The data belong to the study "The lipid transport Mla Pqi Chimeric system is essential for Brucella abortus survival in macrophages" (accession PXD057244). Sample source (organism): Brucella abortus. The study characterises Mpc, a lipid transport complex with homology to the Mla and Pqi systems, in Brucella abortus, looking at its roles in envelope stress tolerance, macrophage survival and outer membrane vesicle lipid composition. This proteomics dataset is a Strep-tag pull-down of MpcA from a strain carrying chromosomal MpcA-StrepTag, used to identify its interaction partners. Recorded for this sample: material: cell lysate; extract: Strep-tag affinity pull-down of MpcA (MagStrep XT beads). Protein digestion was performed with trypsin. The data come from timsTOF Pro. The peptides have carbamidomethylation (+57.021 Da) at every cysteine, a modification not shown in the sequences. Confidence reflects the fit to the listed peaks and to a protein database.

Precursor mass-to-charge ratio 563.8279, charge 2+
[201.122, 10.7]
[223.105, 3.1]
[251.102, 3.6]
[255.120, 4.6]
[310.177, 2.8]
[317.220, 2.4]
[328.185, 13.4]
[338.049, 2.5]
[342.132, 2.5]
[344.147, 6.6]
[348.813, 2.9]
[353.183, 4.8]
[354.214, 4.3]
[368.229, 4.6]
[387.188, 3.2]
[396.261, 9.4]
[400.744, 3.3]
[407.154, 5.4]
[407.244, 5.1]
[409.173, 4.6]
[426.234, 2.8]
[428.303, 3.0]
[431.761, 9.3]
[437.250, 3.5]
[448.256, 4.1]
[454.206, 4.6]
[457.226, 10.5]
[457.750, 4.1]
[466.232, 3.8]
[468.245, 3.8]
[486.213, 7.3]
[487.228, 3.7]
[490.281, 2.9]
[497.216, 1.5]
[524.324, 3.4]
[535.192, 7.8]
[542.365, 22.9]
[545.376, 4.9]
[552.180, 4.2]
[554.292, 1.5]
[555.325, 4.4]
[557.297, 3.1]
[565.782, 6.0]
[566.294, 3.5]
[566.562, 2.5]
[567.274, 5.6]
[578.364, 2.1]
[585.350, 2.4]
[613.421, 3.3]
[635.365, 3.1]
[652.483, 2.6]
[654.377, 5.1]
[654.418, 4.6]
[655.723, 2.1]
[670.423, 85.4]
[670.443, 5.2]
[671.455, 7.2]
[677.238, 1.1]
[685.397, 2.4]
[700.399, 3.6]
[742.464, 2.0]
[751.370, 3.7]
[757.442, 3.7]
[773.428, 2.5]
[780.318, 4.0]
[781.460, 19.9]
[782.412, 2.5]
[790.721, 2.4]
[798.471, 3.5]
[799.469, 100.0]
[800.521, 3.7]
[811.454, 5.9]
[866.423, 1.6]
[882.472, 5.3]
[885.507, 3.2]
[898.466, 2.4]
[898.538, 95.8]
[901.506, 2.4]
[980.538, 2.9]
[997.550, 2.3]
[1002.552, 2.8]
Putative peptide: DLVEGAPKAVK
ID confidence: high
Calculated mass: 1125.6394 Da | Mass error: +1.7 ppm | Backbone bonds with an ion: 6 of 10 | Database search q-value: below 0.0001 | Source protein: Large ribosomal subunit protein bL12 (rplL, P0A470) | Residues: 89-99 | Organism: Brucella abortus
Peak labels: [(317.220, "y3"), (542.365, "y5"), (670.423, "y7"), (799.469, "y8"), (898.538, "y9"), (328.185, "b3"), (457.226, "b4"), (980.538, "b10"), (781.460, "y8-18"), (310.177, "b3-18"), (567.274, "b6-18"), (201.122, "a2"), (354.214, "GAPK internal"), (368.229, "APKA internal"), (396.261, "PKAV internal")]